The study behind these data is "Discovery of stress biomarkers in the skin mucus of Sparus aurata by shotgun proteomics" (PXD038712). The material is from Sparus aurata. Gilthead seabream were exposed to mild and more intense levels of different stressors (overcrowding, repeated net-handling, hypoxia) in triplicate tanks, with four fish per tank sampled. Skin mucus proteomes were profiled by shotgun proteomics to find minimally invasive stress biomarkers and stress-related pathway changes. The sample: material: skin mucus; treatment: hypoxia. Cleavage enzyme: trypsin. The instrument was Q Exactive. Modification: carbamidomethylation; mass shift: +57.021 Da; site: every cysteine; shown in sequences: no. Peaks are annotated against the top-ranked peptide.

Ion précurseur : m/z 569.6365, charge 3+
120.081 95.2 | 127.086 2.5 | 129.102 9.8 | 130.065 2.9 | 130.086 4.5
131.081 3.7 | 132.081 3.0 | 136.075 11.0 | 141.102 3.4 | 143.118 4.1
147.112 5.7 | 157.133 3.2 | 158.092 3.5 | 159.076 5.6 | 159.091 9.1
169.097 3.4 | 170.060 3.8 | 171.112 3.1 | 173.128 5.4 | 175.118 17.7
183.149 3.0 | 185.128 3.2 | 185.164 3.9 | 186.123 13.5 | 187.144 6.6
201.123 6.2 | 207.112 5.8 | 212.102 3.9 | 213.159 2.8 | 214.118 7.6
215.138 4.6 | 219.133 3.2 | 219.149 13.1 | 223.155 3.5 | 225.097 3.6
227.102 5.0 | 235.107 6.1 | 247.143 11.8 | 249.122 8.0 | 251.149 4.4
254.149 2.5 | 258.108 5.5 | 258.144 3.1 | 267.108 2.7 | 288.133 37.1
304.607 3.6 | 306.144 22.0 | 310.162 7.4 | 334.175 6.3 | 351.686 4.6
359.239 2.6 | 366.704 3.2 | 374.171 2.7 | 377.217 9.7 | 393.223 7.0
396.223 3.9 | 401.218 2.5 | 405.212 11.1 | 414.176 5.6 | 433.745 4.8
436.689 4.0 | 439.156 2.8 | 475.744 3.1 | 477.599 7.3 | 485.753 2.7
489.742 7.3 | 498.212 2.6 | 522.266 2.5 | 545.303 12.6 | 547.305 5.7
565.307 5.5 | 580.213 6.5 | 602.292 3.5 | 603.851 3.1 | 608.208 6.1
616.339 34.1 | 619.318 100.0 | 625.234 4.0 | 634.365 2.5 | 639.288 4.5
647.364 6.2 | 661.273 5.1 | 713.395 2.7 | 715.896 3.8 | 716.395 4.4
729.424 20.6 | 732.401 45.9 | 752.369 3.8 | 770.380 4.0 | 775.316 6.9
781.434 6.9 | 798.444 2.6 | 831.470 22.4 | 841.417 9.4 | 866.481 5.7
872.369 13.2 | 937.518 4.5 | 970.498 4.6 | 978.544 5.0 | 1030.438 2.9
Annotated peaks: y1 (175.118) | y3 (359.239) | y5 (545.303) | y6 (616.339) | y7 (729.424) | y8 (866.481) | y8++ (433.745) | y9 (937.518) | y11++ (547.305) | y12++ (603.851) | y13++ (647.364) | y14++ (715.896) | y14+++ (477.599) | b3 (414.176) | b7 (770.380) | b8 (841.417) | b9++ (489.742) | y1-NH3 (158.092) | b7-H2O (752.369) | a2 (249.122) | AGE internal (258.108) | SIG internal (258.144) | AHLA internal (393.223) | imm(F) (120.081) | y14++ iso1 (716.395)
Putative peptide: FEHSIGVAHLAGELAR
Probability correct: 99%
PTMs: none; Molecular formula: C76H119N23O22; Mass error: -1.4 ppm; Matched intensity: 33%; Cleavages seen: 11 of 15; Residues the ladder does not order: F1-E2, G6-V7, G12-E13, L14-A15